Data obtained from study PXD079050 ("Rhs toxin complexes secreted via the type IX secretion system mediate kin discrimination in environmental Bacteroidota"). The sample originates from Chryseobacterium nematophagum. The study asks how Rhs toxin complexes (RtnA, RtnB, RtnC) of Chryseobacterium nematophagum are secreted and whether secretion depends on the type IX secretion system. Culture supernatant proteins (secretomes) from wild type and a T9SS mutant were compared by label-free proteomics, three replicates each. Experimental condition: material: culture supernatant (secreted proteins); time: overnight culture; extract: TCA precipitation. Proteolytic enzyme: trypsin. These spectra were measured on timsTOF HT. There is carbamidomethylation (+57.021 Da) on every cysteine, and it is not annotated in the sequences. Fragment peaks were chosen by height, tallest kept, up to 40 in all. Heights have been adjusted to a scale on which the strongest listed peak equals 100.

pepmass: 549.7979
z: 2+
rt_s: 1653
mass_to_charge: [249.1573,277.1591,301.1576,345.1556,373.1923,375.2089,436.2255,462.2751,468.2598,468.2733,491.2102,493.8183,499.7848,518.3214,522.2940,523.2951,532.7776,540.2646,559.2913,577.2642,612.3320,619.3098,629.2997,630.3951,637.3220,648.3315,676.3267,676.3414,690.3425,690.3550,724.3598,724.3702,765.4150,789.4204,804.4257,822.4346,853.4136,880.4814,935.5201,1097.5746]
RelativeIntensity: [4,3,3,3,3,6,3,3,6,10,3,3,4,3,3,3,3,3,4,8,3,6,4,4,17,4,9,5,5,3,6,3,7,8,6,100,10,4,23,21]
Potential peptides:
1. YLGKDFEVK (confidence 99%)
Modifications: none | Molecular formula: C52H79N11O15 | Mass error: +5.0 ppm | Source protein: DNA topoisomerase 1 (topA, A0A3M7TDF8)
Marked peaks:
249.1573 → a(2)
277.1591 → b(2)
462.2751 → b(4)
468.2598 → y(8)^2
522.2940 → y(4)
559.2913 → b(5)-H2O
619.3098 → y(5)-H2O
637.3220 → y(5)
724.3702 → b(6)
765.4150 → y(6)
804.4257 → y(7)-H2O
822.4346 → y(7)
853.4136 → b(7)
935.5201 → y(8)